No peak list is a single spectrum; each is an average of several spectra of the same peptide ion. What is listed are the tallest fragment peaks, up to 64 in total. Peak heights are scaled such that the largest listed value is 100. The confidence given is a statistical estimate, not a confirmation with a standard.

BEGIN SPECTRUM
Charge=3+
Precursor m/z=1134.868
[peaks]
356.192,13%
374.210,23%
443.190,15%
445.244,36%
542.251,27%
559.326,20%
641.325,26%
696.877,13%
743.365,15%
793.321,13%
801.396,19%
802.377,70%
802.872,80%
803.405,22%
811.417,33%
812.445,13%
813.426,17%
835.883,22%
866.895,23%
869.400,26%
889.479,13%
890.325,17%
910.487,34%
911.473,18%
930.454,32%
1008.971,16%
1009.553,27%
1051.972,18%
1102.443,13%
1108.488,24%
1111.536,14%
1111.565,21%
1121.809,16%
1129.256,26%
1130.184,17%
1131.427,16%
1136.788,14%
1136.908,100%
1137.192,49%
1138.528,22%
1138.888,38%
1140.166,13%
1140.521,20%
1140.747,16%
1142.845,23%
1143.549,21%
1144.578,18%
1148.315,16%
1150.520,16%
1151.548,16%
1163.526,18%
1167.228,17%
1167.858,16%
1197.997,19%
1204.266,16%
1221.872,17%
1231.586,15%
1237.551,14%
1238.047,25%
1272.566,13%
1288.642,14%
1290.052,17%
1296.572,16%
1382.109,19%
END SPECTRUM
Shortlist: {"VAQGGEVGLVVDC(cam)EWAEPFSENVEDQIAAQR": "fairly confident"}
Chemical formula: C146H224N40O52S | Monoisotopic mass: 3401.5834 Da | Matched intensity: 35% | Bonds covered: 13 of 30
Peak identities: 802.872 y14++ iso1, 802.377 y14++, 445.244 y4, 910.487 b10, 811.417 b9, 930.454 y8, 542.251 b6, 1009.553 b11, 641.325 b7, 1238.047 y21-H2O++, 866.895 y15++, 374.210 y3, 1143.549 y10, 801.396 y7, 1296.572 y22++, 356.192 b4

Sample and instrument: Material from Zea mays was analysed. Fragmentation used: CID.